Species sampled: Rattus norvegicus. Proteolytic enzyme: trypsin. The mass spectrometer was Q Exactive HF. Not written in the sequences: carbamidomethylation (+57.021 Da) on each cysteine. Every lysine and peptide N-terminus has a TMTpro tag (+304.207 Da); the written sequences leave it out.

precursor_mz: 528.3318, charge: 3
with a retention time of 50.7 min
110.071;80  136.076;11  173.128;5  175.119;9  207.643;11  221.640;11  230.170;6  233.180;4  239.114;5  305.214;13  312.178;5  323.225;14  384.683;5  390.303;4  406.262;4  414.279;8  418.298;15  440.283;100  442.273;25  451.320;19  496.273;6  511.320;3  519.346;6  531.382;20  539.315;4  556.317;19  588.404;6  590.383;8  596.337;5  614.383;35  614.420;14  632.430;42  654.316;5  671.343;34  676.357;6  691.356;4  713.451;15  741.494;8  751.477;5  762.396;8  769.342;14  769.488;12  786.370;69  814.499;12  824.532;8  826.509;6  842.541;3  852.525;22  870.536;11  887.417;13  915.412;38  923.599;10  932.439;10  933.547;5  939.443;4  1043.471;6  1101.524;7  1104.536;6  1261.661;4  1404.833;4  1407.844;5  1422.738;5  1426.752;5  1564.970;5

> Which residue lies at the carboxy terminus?
K, lysine.

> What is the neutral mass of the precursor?
The neutral mass is 1581.974 Da, from (m/z − 1.00728) × 3.

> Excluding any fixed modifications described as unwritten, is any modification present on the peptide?
No, there is none to report.

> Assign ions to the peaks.
110.07 (imm H) | 136.08 (imm Y) | 305.21 (cleaved tag) | 390.30 (a1) | 418.30 (b1) | 451.32 (y1) | 531.38 (b2) | 614.38 (y2) | 614.42 (b3-H2O) | 632.43 (b3) | 713.45 (y3) | 741.49 (a4) | 751.48 (b4-H2O) | 769.49 (b4) | 814.50 (y4) | 842.54 (a5) | 852.53 (b5-H2O) | 870.54 (b5) | 933.55 (y5-H2O)

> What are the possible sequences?
LLTHTVYK, 99%

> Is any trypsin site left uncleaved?
Missed sites: 0.

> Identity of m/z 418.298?
For m/z 418.298, the assignment is b1: the first residue (L), charge 1+.

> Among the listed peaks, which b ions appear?
b1, b2, b3, b4 and b5.